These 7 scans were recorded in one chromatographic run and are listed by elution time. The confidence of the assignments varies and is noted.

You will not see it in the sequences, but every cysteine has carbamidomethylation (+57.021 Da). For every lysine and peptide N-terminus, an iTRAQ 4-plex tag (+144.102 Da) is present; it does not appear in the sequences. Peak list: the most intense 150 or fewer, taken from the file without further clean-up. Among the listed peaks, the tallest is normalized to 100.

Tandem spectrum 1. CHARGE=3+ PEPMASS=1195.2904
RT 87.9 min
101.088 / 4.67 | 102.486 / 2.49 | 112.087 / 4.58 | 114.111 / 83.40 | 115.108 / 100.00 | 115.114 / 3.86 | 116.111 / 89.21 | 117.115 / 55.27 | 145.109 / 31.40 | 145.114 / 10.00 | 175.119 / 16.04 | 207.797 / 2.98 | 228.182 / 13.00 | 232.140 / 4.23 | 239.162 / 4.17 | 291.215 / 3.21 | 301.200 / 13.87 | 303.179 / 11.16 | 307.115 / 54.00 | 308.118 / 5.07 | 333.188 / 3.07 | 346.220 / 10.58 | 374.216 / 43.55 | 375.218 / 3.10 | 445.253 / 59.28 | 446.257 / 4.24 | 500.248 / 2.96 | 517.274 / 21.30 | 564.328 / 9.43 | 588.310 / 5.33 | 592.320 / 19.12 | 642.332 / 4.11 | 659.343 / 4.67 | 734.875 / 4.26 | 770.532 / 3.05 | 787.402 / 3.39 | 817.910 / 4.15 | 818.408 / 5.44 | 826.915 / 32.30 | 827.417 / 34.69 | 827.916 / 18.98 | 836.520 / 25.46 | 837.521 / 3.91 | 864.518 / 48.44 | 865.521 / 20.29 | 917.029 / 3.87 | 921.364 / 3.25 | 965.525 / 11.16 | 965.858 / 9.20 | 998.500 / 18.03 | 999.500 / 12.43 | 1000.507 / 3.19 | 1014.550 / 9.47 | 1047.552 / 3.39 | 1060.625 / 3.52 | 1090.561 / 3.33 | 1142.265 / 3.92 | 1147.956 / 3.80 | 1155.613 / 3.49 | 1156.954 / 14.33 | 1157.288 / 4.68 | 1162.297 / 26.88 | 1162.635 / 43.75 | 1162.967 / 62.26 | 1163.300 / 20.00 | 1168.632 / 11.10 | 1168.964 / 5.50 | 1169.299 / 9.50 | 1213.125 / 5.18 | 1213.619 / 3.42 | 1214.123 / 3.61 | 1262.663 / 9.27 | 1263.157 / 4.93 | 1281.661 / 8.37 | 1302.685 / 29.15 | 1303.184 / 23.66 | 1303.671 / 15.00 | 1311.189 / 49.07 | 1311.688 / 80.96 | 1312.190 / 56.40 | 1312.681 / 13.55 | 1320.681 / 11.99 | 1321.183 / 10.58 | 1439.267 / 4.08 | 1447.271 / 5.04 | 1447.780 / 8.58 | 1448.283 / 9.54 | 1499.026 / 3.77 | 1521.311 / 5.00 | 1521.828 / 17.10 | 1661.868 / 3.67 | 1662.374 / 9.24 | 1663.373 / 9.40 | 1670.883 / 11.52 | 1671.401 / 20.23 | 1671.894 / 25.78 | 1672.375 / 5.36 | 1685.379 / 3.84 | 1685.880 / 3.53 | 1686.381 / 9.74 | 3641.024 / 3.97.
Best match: SAAAFKPVGSTSVKS(+79.97)PSWQRPNQAAPSTGR at M+1
Probability correct: 80%
Not ruled out: SAAAFKPVGS(+79.97)TSVKSPSWQRPNQAAPSTGR at M+1 (5%); SAAAFKPVGSTS(+79.97)VKSPSWQRPNQAAPSTGR at M+1 (5%)
Species: Mus musculus
Identified fragments (best match): {"112.087": "imm(R-NH3)", "114.111": "reporter ion", "115.108": "reporter ion", "115.114": "reporter ion", "116.111": "reporter ion", "117.115": "reporter ion", "145.109": "tag ion", "175.119": "y(1)", "232.140": "b(1)", "303.179": "b(2)", "333.188": "y(3)", "346.220": "a(3)", "374.216": "b(3)", "375.218": "b(3) 13C", "445.253": "b(4)", "446.257": "b(4) 13C", "500.248": "y(5)-NH3", "517.274": "y(5)", "564.328": "a(5)", "588.310": "y(6)", "592.320": "b(5)", "659.343": "y(7)", "734.875": "y(13)++", "787.402": "y(8)", "817.910": "y(15)-H2O++", "818.408": "y(15)-NH3++", "826.915": "y(15)++", "827.417": "y(15)++ 13C", "827.916": "y(15)++ 13C2", "836.520": "a(6)", "837.521": "a(6) 13C", "864.518": "b(6)", "865.521": "b(6) 13C", "917.029": "b(15)-H3PO4++", "998.500": "y(10)", "999.500": "y(10) 13C", "1000.507": "y(10) 13C2", "1014.550": "b(16)++", "1162.297": "parent-H3PO4+++", "1162.635": "parent-H3PO4+++ 13C", "1162.967": "parent-H3PO4+++ 13C2", "1163.300": "parent-H3PO4+++ 13C3", "1213.125": "y(22)-H3PO4++", "1213.619": "y(22)-H3PO4++ 13C", "1214.123": "y(22)-H3PO4++ 13C2", "1262.663": "y(23)-H3PO4++", "1263.157": "y(23)-H3PO4++ 13C", "1311.189": "y(24)-H3PO4++", "1311.688": "y(24)-H3PO4++ 13C", "1312.190": "y(24)-H3PO4++ 13C2", "1312.681": "y(24)-H3PO4++ 13C3"}

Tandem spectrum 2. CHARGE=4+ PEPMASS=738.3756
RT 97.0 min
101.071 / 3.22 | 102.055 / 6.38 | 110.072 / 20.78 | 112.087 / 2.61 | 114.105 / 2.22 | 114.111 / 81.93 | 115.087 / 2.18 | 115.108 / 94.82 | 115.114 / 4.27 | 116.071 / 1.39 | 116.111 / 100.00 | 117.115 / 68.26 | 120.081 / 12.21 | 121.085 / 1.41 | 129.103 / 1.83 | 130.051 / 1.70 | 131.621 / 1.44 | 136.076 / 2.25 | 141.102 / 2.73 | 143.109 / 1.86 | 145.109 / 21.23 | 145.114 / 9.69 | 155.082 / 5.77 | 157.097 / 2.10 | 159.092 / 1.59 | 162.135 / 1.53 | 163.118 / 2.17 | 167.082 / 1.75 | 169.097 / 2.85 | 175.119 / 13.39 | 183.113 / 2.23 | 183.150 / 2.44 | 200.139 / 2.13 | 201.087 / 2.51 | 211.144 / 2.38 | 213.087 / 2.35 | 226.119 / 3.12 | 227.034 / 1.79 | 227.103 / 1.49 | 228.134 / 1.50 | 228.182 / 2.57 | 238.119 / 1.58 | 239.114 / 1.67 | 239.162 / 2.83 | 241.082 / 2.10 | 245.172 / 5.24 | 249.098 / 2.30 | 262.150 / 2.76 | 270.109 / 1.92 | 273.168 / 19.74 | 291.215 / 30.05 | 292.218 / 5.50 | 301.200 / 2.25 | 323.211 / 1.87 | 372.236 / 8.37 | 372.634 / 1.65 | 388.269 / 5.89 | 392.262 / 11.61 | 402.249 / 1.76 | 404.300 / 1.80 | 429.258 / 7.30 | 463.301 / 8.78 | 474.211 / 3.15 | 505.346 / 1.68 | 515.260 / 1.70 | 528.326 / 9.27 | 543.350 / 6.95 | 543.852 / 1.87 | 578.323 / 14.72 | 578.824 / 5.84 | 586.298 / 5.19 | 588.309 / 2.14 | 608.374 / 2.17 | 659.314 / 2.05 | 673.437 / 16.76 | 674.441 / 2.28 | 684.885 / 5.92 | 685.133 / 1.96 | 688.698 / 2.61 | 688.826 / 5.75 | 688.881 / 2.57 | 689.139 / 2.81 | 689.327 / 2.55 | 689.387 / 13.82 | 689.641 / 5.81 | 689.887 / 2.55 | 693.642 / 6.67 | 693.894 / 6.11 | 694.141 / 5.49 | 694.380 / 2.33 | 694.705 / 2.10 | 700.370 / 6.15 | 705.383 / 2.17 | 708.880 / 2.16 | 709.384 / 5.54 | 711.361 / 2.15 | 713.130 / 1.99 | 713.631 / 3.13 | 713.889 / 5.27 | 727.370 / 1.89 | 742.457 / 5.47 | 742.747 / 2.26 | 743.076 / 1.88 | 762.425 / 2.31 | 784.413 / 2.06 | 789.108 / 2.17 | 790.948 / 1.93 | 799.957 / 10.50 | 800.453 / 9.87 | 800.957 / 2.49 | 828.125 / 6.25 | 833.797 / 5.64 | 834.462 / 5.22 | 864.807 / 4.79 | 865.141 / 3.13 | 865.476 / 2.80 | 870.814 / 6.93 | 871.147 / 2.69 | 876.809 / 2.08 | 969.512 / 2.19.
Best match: QVGVFSPARS(+79.97)PGTEEAKS(+79.97)PLATK at M+1
Probability correct: 90%
Not ruled out: QVGVFS(+79.97)PARSPGTEEAKS(+79.97)PLATK at M+1 (5%)
Formula: C115[13C]9H207N32[15N]3O43P2
Monoisotopic mass: 2948.4775 Da
Species: Mus musculus
Identified fragments (best match): {"101.071": "imm(Q)", "102.055": "imm(E)", "112.087": "imm(R-NH3)", "114.105": "reporter ion", "114.111": "reporter ion", "115.108": "reporter ion", "115.114": "reporter ion", "116.111": "reporter ion", "117.115": "reporter ion", "120.081": "imm(F)", "121.085": "imm(F) 13C", "145.109": "tag ion", "245.172": "a(1)", "273.168": "b(1)", "291.215": "y(1)", "292.218": "y(1) 13C", "372.236": "b(2)", "392.262": "y(2)", "429.258": "b(3)", "463.301": "y(3)", "528.326": "b(4)", "543.350": "y(8)-H3PO4++", "543.852": "y(8)-H3PO4++ 13C", "578.323": "b(10)-H3PO4++", "578.824": "b(10)-H3PO4++ 13C", "673.437": "y(5)", "674.441": "y(5) 13C", "713.631": "parent-H3PO4++++", "742.457": "y(6)-H3PO4", "762.425": "b(6)", "799.957": "y(13)-H3PO4++", "800.453": "y(13)-H3PO4++ 13C", "800.957": "y(13)-H3PO4++ 13C2"}

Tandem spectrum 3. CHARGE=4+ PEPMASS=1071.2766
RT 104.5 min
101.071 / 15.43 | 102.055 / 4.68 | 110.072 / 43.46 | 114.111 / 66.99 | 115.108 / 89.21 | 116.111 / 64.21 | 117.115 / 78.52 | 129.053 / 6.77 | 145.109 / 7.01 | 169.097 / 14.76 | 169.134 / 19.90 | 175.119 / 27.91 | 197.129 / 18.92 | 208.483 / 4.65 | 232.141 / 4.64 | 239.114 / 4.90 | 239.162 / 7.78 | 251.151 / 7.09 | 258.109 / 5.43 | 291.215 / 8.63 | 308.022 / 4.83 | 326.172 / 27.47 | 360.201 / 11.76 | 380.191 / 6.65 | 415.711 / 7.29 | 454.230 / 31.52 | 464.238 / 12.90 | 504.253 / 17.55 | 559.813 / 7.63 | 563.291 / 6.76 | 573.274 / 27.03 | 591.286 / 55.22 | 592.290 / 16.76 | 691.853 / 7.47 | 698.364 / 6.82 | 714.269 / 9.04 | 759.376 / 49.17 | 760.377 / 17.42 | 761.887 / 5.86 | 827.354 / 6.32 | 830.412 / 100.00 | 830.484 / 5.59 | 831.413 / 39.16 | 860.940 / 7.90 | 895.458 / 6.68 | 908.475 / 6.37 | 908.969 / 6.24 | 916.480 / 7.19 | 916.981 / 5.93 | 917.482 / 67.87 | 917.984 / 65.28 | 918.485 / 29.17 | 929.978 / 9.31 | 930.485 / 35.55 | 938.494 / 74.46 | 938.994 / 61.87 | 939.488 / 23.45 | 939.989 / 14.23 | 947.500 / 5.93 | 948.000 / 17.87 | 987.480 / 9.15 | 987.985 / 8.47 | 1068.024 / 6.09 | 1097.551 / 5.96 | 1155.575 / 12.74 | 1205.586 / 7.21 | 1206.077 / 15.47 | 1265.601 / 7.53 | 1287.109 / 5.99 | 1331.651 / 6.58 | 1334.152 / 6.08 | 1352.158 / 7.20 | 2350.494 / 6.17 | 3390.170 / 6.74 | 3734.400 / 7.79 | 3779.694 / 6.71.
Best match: SQSGSPAAPVEQVVIHTDTSGDPTLPQREGAQT(+79.97)PTGRER at M+1
Probability correct: 55%
Not ruled out: SQSGSPAAPVEQVVIHTDTSGDPT(+79.97)LPQREGAQTPTGRER at M+1 (25%); anything else (20%)
Species: Mus musculus
Identified fragments (best match): {"101.071": "imm(Q)", "102.055": "imm(E)", "110.072": "imm(H)", "114.111": "reporter ion", "115.108": "reporter ion", "116.111": "reporter ion", "117.115": "reporter ion", "145.109": "tag ion", "169.097": "int. PA", "169.134": "int. PV-CO", "175.119": "y(1)", "197.129": "int. PV", "232.141": "b(1)", "239.114": "int. HT", "251.151": "int. IH", "258.109": "int. EQ", "326.172": "int. PVE", "360.201": "b(2)", "454.230": "int. PVEQ", "504.253": "b(4)", "563.291": "a(5)", "573.274": "b(5)-H2O", "591.286": "b(5)", "592.290": "b(5) 13C", "698.364": "y(6)-NH3", "759.376": "b(7)", "760.377": "b(7) 13C", "830.412": "b(8)", "831.413": "b(8) 13C", "908.475": "b(17)-NH3++", "908.969": "b(17)-NH3++ 13C", "938.494": "y(17)-H3PO4++", "938.994": "y(17)-H3PO4++ 13C", "939.488": "y(17)-H3PO4++ 13C2", "939.989": "y(17)-H3PO4++ 13C3", "987.480": "y(17)++", "987.985": "y(17)++ 13C", "1068.024": "y(20)-H3PO4++", "1155.575": "b(11)"}

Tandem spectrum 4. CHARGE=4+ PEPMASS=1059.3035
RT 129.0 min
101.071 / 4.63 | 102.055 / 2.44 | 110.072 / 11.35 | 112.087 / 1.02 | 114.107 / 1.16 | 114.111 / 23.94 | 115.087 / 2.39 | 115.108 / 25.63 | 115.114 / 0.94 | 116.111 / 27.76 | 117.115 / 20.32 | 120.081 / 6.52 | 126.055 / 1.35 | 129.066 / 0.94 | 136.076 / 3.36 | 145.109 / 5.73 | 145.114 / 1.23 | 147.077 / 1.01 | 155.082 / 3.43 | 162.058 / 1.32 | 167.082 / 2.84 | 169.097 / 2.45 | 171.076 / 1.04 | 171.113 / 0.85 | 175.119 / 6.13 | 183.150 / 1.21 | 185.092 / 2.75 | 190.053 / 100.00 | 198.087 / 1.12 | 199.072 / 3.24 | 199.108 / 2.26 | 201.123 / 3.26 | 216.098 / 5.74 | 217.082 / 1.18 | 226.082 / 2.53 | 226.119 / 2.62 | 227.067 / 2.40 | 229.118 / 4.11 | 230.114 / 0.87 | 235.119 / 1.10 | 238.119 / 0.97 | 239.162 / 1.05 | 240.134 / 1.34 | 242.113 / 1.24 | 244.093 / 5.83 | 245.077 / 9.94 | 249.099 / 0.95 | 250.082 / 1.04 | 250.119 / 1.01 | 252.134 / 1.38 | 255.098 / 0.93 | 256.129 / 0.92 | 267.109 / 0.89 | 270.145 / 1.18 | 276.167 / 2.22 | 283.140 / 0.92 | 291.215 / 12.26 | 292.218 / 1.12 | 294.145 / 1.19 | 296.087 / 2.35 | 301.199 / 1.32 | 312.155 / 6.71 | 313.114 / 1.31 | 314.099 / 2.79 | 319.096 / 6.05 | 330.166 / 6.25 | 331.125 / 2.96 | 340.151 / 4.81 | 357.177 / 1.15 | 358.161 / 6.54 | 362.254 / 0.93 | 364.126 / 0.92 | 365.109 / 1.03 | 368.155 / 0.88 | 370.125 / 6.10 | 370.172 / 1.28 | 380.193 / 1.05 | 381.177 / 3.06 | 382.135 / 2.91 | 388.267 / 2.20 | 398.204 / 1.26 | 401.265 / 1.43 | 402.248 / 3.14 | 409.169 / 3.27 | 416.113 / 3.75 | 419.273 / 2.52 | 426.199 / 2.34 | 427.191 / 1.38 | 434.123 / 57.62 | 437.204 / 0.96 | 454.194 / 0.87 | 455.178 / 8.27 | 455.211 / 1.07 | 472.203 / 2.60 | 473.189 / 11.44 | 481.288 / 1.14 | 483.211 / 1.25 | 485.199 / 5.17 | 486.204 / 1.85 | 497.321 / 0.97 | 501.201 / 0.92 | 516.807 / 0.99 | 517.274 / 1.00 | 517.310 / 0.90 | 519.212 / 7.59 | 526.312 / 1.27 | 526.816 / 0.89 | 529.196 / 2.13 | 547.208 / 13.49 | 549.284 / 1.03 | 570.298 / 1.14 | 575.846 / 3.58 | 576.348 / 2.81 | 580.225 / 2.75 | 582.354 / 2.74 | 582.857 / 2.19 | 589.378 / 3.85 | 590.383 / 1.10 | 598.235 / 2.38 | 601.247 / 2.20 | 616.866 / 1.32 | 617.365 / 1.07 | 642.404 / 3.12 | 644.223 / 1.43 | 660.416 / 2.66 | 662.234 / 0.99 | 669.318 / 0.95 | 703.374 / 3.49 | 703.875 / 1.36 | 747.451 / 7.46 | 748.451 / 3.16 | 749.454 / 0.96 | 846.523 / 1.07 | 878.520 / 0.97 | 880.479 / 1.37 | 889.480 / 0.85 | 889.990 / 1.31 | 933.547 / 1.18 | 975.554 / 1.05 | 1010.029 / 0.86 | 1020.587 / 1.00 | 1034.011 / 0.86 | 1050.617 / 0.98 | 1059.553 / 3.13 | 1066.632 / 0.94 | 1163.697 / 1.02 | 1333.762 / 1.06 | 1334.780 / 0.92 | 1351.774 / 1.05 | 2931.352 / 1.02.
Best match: ILRDVHTALSTPGS(+79.97)GQLPGTNDLASTPGSGSSSVSAGLQK at M+2
Probability correct: 25%
Not ruled out: ILRDVHTALSTPGSGQLPGTNDLAST(+79.97)PGSGSSSVSAGLQK at M+2 (20%); ILRDVHTALS(+79.97)TPGSGQLPGTNDLASTPGSGSSSVSAGLQK at M+2 (10%); ILRDVHTALSTPGSGQLPGTNDLAS(+79.97)TPGSGSSSVSAGLQK at M+2 (10%); anything else (35%)
Identified fragments (best match): {"101.071": "imm(Q)", "110.072": "imm(H)", "112.087": "imm(R-NH3)", "114.107": "reporter ion", "114.111": "reporter ion", "115.108": "reporter ion", "115.114": "reporter ion", "116.111": "reporter ion", "117.115": "reporter ion", "145.109": "tag ion", "291.215": "y(1)", "292.218": "y(1) 13C", "401.265": "y(2)-H2O", "402.248": "y(2)-NH3", "419.273": "y(2)", "481.288": "b(7)-H2O++", "516.807": "b(8)-H2O++", "517.310": "b(8)-H2O++ 13C", "582.354": "b(9)++", "582.857": "b(9)++ 13C", "589.378": "y(4)", "590.383": "y(4) 13C", "616.866": "b(10)-H2O++", "617.365": "b(10)-H2O++ 13C", "642.404": "b(4)", "660.416": "y(5)", "703.374": "y(14)++", "703.875": "y(14)++ 13C", "747.451": "y(6)", "748.451": "y(6) 13C", "749.454": "y(6) 13C2", "846.523": "y(7)", "880.479": "b(16)-H3PO4++", "889.480": "y(18)++", "933.547": "y(8)", "1020.587": "y(9)", "1050.617": "b(8)", "1163.697": "b(9)", "1333.762": "b(11)-H2O", "1351.774": "b(11)"}

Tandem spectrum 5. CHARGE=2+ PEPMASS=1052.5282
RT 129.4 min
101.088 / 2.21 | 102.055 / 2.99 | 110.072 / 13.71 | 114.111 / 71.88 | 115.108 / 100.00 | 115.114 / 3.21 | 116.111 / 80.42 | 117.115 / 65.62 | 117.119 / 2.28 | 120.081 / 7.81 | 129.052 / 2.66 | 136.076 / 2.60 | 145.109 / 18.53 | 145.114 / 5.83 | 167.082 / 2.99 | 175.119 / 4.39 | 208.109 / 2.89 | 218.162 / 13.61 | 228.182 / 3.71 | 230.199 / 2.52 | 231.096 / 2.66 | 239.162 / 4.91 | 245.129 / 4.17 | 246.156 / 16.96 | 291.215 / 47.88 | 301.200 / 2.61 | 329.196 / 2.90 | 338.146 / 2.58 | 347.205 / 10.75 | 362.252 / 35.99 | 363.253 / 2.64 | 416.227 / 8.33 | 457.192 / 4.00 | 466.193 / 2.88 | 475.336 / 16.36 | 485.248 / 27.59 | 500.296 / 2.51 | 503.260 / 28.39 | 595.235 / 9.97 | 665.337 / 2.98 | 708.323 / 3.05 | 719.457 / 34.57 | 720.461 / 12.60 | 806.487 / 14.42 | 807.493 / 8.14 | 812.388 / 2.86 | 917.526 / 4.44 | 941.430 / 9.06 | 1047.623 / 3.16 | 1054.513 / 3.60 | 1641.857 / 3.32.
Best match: TTSS(+79.97)PTQELQSPFLAK at M+1
Probability correct: 60%
Not ruled out: TTS(+79.97)SPTQELQSPFLAK at M+1 (25%); TTS(+79.97)SPTQ(+0.98)ELQSPFLAK (10%)
Identified fragments (best match): {"102.055": "imm(E)", "114.111": "reporter ion", "115.108": "reporter ion", "115.114": "reporter ion", "116.111": "reporter ion", "117.115": "reporter ion", "117.119": "reporter ion", "120.081": "imm(F)", "145.109": "tag ion", "218.162": "a(1)", "245.129": "int. PF", "246.156": "b(1)", "291.215": "y(1)", "329.196": "b(2)-H2O", "347.205": "b(2)", "362.252": "y(2)", "363.253": "y(2) 13C", "416.227": "b(3)-H2O", "475.336": "y(3)", "503.260": "b(4)-H3PO4", "719.457": "y(5)", "720.461": "y(5) 13C", "806.487": "y(6)", "807.493": "y(6) 13C", "917.526": "y(7)-NH3", "1047.623": "y(8)"}

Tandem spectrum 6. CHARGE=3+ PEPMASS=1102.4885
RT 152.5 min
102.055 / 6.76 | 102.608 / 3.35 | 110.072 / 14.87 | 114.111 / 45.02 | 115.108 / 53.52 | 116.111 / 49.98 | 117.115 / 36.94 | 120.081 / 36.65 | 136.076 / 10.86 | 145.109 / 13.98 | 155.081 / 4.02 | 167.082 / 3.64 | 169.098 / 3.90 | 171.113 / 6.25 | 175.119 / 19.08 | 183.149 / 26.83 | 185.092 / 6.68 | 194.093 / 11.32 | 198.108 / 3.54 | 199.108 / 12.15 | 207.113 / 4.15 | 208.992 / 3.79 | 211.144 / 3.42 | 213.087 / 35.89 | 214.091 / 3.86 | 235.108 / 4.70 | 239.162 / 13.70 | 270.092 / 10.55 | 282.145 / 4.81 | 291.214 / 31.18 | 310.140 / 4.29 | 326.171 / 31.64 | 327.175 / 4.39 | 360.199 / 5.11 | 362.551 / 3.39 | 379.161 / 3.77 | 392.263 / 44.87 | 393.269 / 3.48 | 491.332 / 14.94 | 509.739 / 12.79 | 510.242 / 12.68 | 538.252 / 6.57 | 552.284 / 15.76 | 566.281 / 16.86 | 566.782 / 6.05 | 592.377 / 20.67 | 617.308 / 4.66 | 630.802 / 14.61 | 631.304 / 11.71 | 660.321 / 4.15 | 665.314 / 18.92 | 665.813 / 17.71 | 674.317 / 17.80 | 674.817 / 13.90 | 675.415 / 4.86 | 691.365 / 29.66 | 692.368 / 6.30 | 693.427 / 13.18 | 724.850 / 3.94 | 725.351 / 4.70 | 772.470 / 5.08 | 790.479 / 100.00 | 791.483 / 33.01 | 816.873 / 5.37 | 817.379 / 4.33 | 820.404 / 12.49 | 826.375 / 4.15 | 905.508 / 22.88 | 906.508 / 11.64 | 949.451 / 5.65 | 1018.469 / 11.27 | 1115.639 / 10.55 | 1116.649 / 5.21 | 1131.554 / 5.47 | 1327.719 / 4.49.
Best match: RQFDEES(+79.97)LESFSS(+79.97)MPDPIDPTTVTK at M+1
Probability correct: 50%
Not ruled out: RQFDEES(+79.97)LESFS(+79.97)SMPDPIDPTTVTK at M+1 (45%)
Species: Mus musculus
Identified fragments (best match): {"102.055": "imm(E)", "114.111": "reporter ion", "115.108": "reporter ion", "116.111": "reporter ion", "117.115": "reporter ion", "120.081": "imm(F)", "145.109": "tag ion", "171.113": "int. PT-CO", "183.149": "int. PI-CO", "185.092": "int. PD-CO", "199.108": "int. PT", "207.113": "int. SF-CO", "211.144": "int. PI", "213.087": "int. PD", "214.091": "int. PD 13C", "235.108": "int. SF", "291.214": "y(1)", "310.140": "int. PDP", "326.171": "int. DPI", "327.175": "int. DPI 13C", "392.263": "y(2)", "393.269": "y(2) 13C", "491.332": "y(3)", "509.739": "b(7)-H3PO4++", "510.242": "b(7)-H3PO4++ 13C", "538.252": "int. PDPID", "566.281": "b(8)-H3PO4++", "566.782": "b(8)-H3PO4++ 13C", "592.377": "y(4)", "630.802": "b(9)-H3PO4++", "631.304": "b(9)-H3PO4++ 13C", "674.317": "b(10)-H3PO4++", "674.817": "b(10)-H3PO4++ 13C", "675.415": "y(5)-H2O", "691.365": "b(4)", "692.368": "b(4) 13C", "693.427": "y(5)", "772.470": "y(6)-H2O", "790.479": "y(6)", "791.483": "y(6) 13C", "820.404": "b(5)", "905.508": "y(7)", "906.508": "y(7) 13C", "949.451": "b(6)", "1018.469": "b(7)-H3PO4", "1115.639": "y(9)", "1116.649": "y(9) 13C", "1131.554": "b(8)-H3PO4", "1327.719": "y(11)"}

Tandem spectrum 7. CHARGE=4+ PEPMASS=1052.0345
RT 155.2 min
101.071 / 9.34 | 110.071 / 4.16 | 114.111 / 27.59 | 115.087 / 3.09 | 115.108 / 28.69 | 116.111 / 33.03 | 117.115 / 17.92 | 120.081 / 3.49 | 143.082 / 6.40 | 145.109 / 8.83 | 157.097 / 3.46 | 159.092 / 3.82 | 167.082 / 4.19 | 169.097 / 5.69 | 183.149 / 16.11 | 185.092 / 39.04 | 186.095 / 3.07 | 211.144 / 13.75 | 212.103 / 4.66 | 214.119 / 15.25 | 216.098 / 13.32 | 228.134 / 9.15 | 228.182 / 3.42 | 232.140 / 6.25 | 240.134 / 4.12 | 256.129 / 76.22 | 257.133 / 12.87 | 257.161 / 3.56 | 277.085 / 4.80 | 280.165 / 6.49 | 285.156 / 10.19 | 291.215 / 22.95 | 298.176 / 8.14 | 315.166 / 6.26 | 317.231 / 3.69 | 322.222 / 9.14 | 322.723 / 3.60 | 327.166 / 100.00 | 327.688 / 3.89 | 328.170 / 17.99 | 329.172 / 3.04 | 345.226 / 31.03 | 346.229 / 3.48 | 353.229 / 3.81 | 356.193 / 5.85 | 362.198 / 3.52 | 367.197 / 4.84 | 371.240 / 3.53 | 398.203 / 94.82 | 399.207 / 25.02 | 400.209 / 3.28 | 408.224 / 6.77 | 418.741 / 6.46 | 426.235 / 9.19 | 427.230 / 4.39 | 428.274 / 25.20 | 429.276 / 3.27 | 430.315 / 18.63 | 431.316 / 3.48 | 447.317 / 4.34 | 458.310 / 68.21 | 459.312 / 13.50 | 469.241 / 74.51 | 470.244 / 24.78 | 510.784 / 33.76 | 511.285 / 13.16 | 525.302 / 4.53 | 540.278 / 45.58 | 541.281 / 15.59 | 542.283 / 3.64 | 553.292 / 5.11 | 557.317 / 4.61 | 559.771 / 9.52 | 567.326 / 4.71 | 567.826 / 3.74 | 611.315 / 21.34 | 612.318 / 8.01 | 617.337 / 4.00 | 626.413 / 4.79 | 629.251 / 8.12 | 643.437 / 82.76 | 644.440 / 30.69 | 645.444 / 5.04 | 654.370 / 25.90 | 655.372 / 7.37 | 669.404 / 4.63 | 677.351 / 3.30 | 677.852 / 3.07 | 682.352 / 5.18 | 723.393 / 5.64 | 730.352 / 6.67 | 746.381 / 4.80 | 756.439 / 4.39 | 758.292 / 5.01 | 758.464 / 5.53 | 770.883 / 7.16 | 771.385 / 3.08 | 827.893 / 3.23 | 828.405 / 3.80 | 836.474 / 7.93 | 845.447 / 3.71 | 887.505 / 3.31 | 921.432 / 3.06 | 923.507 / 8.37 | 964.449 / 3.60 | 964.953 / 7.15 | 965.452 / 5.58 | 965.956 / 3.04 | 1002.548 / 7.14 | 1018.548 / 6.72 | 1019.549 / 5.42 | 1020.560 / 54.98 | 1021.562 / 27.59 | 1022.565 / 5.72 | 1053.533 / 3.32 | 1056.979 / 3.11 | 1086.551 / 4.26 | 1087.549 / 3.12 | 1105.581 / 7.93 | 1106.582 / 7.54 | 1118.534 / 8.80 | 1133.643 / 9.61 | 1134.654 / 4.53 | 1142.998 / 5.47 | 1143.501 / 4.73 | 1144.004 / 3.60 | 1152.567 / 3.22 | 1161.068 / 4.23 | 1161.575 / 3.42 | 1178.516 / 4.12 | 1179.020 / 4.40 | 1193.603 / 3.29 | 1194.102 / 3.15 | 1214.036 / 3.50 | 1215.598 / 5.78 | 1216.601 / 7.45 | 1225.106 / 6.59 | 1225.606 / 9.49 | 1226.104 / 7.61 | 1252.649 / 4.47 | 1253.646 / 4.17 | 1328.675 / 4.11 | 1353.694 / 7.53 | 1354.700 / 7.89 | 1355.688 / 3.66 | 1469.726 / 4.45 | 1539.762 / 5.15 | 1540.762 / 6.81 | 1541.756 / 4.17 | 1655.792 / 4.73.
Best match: SLLPNSSQDELM(+15.99)EVEKSEQPLSQVLPSLS(+79.97)PEHK at M+1
Probability correct: 99%
Formula: C170[13C]9H296N44[15N]3O64PS
Monoisotopic mass: 4203.1024 Da
Species: Mus musculus
Identified fragments: {"101.071": "imm(Q)", "110.071": "imm(H)", "114.111": "reporter ion", "115.108": "reporter ion", "116.111": "reporter ion", "117.115": "reporter ion", "145.109": "tag ion", "232.140": "b(1)", "280.165": "int. PLS-H2O", "291.215": "y(1)", "298.176": "int. PLS", "315.166": "int. SQV", "317.231": "a(2)", "327.688": "y(4)++", "345.226": "b(2)", "346.229": "b(2) 13C", "362.198": "y(5)-H3PO4++", "418.741": "y(6)-H3PO4++", "426.235": "int. QPLS", "428.274": "y(2)", "429.276": "y(2) 13C", "430.315": "a(3)", "431.316": "a(3) 13C", "458.310": "b(3)", "459.312": "b(3) 13C", "510.784": "y(8)-H3PO4++", "511.285": "y(8)-H3PO4++ 13C", "525.302": "int. PLSQV", "557.317": "y(3)", "559.771": "y(8)++", "567.326": "y(9)-H3PO4++", "567.826": "y(9)-H3PO4++ 13C", "617.337": "int. KSEQ", "629.251": "int. PNSSQD", "654.370": "y(4)", "655.372": "y(4) 13C", "669.404": "b(5)", "723.393": "y(5)-H3PO4", "756.439": "b(6)", "836.474": "y(6)-H3PO4", "923.507": "y(7)-H3PO4", "1020.560": "y(8)-H3PO4", "1021.562": "y(8)-H3PO4 13C", "1022.565": "y(8)-H3PO4 13C2", "1086.551": "b(9)", "1087.549": "b(9) 13C", "1118.534": "y(8)", "1133.643": "y(9)-H3PO4", "1134.654": "y(9)-H3PO4 13C", "1152.567": "b(18)-NH3++", "1161.068": "b(18)++", "1161.575": "b(18)++ 13C", "1215.598": "b(10)", "1216.601": "b(19)-NH3++", "1225.106": "b(19)++", "1225.606": "b(19)++ 13C", "1226.104": "b(19)++ 13C2", "1328.675": "b(11)", "1540.762": "b(13)-CH4SO", "1541.756": "b(13)-CH4SO 13C"}

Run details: Organism: Mus musculus. The sample: material: primary astrocytes; extract: singly phosphorylated peptides; fraction: 2. For digestion, trypsin was used. Measured on Q Exactive.